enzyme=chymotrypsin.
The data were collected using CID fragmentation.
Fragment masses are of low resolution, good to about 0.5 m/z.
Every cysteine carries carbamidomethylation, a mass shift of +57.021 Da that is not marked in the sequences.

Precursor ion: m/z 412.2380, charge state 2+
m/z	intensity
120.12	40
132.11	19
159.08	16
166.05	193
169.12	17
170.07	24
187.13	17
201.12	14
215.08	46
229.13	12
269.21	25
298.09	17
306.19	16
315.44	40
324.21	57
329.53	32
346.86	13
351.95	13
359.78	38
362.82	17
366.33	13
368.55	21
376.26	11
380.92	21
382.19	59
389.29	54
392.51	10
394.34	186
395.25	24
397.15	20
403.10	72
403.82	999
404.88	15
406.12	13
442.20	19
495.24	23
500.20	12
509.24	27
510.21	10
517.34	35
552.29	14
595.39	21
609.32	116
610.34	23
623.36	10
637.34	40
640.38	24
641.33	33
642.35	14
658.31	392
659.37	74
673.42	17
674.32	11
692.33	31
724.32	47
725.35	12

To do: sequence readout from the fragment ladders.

Converting the precursor at m/z 412.2380 (2+) to neutral mass gives 822.461 Da.

The y ions, taken from the C-terminus, build up from water plus a proton (19.018):
y2 269.21: +250.19 = a gap that may be H + L/I, or S + Y (this step gives no order)
y3 382.19: +112.98 = L/I
y4 495.24: +113.05 = L/I
y5 609.32: +114.08 = N
y6 724.32: +115.00 = D
What remains between the final y ion and the whole peptide (MH+)? 99.15 = V

Reading the b ions from the N-terminus, with a proton (1.007) as the start:
b2 215.08: +214.07 = a gap that may be D + V, or L/I + T (this step gives no order)
b? 692.33: +477.25 = residues left unassigned
From the final b ion to the full peptide (MH+, water subtracted): 113.13 = L/I

Joining the ladders at b 692.33 and y 269.21: 137.06 = H

The peptide assignment is VDNLLHL, for which the calculated mass is 822.460 Da. Note that the steps do not separate L from I.

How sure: almost certain, 99%
Marked peaks:
- 215.08: b2
- 269.21: y2
- 382.19: y3
- 495.24: y4
- 609.32: y5
- 610.34: y5 iso1
- 692.33: b6
- 724.32: y6
- 725.35: y6 iso1